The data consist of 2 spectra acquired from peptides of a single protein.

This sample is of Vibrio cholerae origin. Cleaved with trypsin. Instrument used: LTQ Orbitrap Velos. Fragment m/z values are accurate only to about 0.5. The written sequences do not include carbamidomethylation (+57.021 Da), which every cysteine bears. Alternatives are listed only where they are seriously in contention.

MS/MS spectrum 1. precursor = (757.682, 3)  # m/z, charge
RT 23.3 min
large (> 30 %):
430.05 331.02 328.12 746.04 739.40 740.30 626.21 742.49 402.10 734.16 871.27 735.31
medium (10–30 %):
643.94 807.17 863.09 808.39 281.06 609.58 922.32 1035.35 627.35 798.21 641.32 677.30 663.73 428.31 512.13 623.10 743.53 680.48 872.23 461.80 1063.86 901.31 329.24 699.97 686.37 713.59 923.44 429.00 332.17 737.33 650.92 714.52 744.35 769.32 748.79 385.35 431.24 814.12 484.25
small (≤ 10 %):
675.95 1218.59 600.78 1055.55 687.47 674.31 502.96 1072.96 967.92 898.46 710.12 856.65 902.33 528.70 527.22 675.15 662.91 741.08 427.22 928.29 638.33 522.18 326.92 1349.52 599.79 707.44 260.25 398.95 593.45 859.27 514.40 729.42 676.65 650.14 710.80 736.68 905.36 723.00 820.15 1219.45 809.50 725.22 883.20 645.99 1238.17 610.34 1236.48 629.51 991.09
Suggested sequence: EGDDIEELATYINGQTDM[+15.9949]IK
Probability: 0.99
Also possible: none in contention
Peak labels: 260.25: y(2) | 398.95: b(4)-H2O | 461.80: y(8) 2+ | 512.13: b(5)-H2O | 522.18: y(4) | 599.79: y(10) 2+ | 623.10: y(5) | 650.14: y(11) 2+ | 742.49: y(13) 2+ | 807.17: y(14) 2+ | 871.27: y(15) 2+ | 883.20: b(8)-H2O | 901.31: b(8) | 902.33: b(8) isotope | 905.36: y(8)-NH3 | 922.32: y(8) | 923.44: y(8) isotope | 1035.35: y(9) | 1236.48: b(11) | 1349.52: b(12)

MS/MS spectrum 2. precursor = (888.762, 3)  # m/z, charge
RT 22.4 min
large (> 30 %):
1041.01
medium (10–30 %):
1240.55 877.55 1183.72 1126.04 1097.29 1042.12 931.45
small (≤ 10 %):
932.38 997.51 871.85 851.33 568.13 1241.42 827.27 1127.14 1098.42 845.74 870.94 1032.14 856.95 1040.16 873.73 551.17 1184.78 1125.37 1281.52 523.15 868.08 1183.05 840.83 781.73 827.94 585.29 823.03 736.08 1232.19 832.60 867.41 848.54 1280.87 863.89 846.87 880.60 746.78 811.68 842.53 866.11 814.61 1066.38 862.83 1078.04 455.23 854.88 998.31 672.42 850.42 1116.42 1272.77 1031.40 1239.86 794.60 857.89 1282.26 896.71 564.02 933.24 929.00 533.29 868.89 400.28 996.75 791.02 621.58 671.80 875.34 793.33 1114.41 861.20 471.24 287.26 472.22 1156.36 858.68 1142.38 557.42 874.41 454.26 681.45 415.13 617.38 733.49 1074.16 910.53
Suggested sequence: NANDGISMAQTAEGAMKETTNILQR
Probability: 0.99
Also possible: none in contention
Peak labels: 585.29: b(6) | 823.03: y(15)-H2O 2+ | 931.45: y(17) 2+ | 1041.01: y(19) 2+ | 1097.29: y(20) 2+ | 1126.04: y(21) 2+ | 1183.05: y(22) 2+ | 1240.55: y(23) 2+

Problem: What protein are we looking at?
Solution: Flagellin C (flaC, P0C6C5).

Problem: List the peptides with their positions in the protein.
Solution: NANDGISMAQTAEGAMKETTNILQR (67-91), EGDDIEELATYINGQTDMIK (215-234).

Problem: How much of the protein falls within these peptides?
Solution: Covered: 45 of 377 residues = 12%.